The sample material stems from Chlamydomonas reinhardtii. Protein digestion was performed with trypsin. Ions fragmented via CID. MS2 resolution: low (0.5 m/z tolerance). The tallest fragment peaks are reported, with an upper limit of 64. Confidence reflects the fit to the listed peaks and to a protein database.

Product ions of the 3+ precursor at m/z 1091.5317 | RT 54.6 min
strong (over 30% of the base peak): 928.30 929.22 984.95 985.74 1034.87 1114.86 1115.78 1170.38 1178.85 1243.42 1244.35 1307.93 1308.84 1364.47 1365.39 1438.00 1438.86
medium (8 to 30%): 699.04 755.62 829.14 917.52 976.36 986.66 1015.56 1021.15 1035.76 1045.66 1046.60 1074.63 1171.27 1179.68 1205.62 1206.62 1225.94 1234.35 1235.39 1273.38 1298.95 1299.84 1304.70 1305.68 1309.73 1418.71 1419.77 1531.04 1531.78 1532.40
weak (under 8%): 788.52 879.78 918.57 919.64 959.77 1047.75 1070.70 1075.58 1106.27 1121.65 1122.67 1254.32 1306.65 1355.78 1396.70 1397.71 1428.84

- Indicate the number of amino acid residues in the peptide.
  Residues: 28.

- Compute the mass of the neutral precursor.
  With 1.00728 as the proton mass, (m/z − 1.00728) × 3 = 3271.573 Da.

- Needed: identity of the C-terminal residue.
  K, lysine.

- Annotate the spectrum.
  699.04 (y12(2+)) | 755.62 (y13(2+)) | 788.52 (b7) | 829.14 (y14(2+)) | 879.78 (y15(2+)) | 917.52 (b8) | 918.57 (b8 13C) | 928.30 (y16(2+)) | 984.95 (y17(2+)) | 1021.15 (y26(3+)) | 1034.87 (y18(2+)) | 1045.66 (b9) | 1046.60 (b9 13C) | 1114.86 (y19(2+)) | 1121.65 (y10) | 1178.85 (y20(2+)) | 1205.62 (b10) | 1206.62 (b10 13C) | 1243.42 (y21(2+)) | 1304.70 (b11) | 1305.68 (b11 13C) | 1307.93 (y22(2+)) | 1364.47 (y23(2+)) | 1396.70 (y12) | 1397.71 (y12 13C) | 1418.71 (b12) | 1419.77 (b12 13C) | 1428.84 (y24-H2O(2+)) | 1438.00 (y24(2+)) | 1531.04 (y26(2+))

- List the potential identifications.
  LVGEFLEEQC[Carbamidomethyl]VNPTFIC[Carbamidomethyl]DHPQLMSPLAK
Chance of being right: 99%

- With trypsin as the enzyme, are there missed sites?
  Missed sites: 0.

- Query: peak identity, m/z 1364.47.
  m/z 1364.47 is labelled y23(2+), which refers to the last 23 residues (LEEQCVNPTFICDHPQLMSPLAK), charge 2+.

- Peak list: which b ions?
  b7, b8, b9, b10, b11 and b12.